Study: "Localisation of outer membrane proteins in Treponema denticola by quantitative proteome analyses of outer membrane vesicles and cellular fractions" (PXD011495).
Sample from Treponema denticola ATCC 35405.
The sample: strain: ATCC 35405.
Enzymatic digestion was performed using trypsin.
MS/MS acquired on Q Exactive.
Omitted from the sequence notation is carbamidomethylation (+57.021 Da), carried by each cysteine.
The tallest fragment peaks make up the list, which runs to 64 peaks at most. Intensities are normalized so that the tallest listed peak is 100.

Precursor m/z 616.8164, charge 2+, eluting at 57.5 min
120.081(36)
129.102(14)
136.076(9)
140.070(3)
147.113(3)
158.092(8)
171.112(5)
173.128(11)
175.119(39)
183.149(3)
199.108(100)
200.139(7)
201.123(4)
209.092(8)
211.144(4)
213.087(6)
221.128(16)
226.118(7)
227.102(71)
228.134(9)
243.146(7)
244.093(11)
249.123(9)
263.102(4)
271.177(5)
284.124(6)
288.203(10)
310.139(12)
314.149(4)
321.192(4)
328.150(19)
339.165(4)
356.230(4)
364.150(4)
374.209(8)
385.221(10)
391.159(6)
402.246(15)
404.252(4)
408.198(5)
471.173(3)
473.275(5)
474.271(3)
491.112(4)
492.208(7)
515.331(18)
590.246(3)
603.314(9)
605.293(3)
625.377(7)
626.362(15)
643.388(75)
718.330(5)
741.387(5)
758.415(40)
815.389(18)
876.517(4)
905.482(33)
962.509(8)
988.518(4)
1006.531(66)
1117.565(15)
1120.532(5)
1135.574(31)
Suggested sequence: PETFDQLNIR [very high, 99%]
Theoretical neutral mass: 1231.6197 Da
Precursor mass error: -1.2 ppm
Share of listed intensity explained: 79%
Cleavages seen: 9 of 9
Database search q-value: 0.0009
Protein match: Cytoplasmic filament protein A (cfpA, Q73PF7)
Precursor neutral mass: 1231.618 Da
Peptide ends: one end was not made by the enzyme
Residues the ladder does not order: none
Peak annotations: Imm-F at 120.08, y1-NH3 at 158.09, y1 at 175.12, a2 at 199.11, internal LN-CO at 200.14, b2-H2O at 209.09, internal TF-CO at 221.13, b2 at 227.10, internal LN at 228.13, internal DQ at 244.09, internal TF at 249.12, internal FD at 263.10, y2-NH3 at 271.18, y2 at 288.20, b3-H2O at 310.14, b3 at 328.15, internal TFD at 364.15, y3-NH3 at 385.22, internal FDQ at 391.16, y3 at 402.25, internal TFDQ at 492.21, y4 at 515.33, b5 at 590.25, y5-NH3 at 626.36, y5 at 643.39, y6-NH3 at 741.39, y6 at 758.42, y7 at 905.48, y8-H2O at 988.52, y8 at 1006.53, y9-H2O at 1117.57, y9 at 1135.57